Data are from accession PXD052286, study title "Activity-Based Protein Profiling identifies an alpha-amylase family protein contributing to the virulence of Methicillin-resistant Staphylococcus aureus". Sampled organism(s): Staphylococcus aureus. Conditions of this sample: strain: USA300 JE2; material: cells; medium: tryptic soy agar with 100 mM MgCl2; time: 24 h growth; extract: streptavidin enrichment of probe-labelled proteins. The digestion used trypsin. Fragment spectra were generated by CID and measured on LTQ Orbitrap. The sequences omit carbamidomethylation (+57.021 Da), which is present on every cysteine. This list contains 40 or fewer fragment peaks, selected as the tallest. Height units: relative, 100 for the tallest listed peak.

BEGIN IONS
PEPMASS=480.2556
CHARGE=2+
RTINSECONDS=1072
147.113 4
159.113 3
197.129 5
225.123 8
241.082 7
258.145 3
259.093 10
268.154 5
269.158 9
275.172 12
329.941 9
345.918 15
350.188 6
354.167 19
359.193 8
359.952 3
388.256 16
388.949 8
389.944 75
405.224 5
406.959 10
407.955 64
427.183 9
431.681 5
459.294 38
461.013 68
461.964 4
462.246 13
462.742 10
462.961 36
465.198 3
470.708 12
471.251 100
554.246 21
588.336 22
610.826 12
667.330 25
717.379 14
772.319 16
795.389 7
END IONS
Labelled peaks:
- y1 +K, 147.113
- y2 +Q, 275.172
- y3 +L, 388.256
- y4 +A, 459.294
- y5 +E, 588.336
- y6 +E, 717.379
- y6^2, 359.193
- y2-NH3, 258.145
- y6-H2O^2, 350.188
- b2-H2O, 225.123
- b3-H2O, 354.167
- b5-H2O, 554.246
- b6-H2O, 667.330
- b7-H2O, 795.389
- prec-H2O^2, 471.251
- int. EE-H2O, 241.082
- int. EE, 259.093
Interpretation: ELEEALQK
Confidence: 0.99
Modifications: none
Molecular formula: C41H70N10O16
Calculated mass: 958.4971 Da
Backbone bonds with an ion: 6 of 7
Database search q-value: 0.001
Protein: Keratin, type II cytoskeletal 5 (KRT5, P13647)
Residues: 434-441
Species: Homo sapiens